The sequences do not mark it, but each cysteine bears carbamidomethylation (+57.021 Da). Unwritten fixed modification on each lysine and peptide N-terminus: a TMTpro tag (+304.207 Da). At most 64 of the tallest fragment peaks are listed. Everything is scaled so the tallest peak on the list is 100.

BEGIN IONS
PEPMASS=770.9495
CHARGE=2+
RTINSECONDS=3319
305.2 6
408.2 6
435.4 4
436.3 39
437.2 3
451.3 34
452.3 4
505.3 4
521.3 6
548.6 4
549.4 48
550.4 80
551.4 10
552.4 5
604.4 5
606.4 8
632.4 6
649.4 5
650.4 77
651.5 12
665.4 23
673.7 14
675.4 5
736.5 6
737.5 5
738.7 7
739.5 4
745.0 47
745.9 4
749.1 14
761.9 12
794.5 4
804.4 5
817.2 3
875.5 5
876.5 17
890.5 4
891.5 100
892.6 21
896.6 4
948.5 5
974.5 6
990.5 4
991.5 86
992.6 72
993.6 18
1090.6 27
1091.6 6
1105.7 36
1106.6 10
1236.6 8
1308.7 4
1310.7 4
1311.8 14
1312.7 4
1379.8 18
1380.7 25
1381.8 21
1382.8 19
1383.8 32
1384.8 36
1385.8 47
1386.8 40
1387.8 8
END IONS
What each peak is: 451.3 y1 +K, 550.4 y2 +V, 665.4 y3 +D, 794.5 y4 +E, 891.5 y5 +P, 992.6 y6 +T, 1105.7 y7 +I, 436.3 b1 +M, 549.4 b2 +I, 650.4 b3 +T, 876.5 b5 +PE, 991.5 b6 +D, 1090.6 b7 +V, 632.4 b3-H2O, 408.2 a1, 521.3 a2, 761.9 parent-H2O²⁺, 437.2 b1 iso1, 452.3 y1 iso1, 551.4 y2 iso1, 651.5 b3 iso1, 892.6 y5 iso1, 993.6 y6 iso1, 1091.6 b7 iso1, 1106.6 y7 iso1
Peptide call: MITPEDVK - very strong
Calculated monoisotopic mass: 1539.8828 Da
Precursor mass error: +1.1 ppm
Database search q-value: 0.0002
From protein: Recoverin (RCVRN, P35243)
Residues: 132-139
Neutral mass: 1539.884 Da
Residues the ladder does not order: none

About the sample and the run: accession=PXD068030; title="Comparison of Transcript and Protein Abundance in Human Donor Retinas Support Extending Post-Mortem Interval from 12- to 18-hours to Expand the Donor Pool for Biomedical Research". Species: Homo sapiens. The sample: material: retina (macular punch inferior to fovea); mixed in multiplex: post-mortem interval 12 h and 18 h, 7 donors; fraction: high pH fraction 24% acetonitrile. Proteins were subjected to digestion with trypsin. MS/MS on Orbitrap Eclipse, fragmentation by CID. Low-resolution MS/MS; allow 0.5 m/z on fragment masses.